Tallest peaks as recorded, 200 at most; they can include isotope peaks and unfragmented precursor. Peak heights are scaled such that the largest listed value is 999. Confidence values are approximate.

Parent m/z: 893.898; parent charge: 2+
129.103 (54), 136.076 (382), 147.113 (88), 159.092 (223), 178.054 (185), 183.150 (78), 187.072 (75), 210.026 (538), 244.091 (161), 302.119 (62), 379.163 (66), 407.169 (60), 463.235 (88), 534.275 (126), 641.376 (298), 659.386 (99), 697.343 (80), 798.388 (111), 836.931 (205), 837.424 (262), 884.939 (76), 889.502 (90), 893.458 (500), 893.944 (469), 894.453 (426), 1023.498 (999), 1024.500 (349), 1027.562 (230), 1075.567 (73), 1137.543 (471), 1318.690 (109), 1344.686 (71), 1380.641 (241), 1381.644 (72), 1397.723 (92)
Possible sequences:
* DAGYGWNPQTYAC(cam)GVK 0.99
Modified residues: carbamidomethylation on C13
Calculated mass: 1785.7781 Da
Matched intensity: 47%
Backbone bonds with an ion: 10 of 15
Observed mass: 1785.781 Da
Peaks accounted for: 1023.498: y9, 1137.543: y10, 136.076: immonium Y, 1024.500: y9 isotope, 1380.641: y12, 159.092: immonium W, 244.091: b3, 534.275: y5, 798.388: y7, 147.113: y1, 463.235: y4, 697.343: y6, 187.072: b2, 1381.644: y12 isotope, 129.103: y1-H2O

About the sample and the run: Digestion protease: trypsin. The instrument was Q Exactive.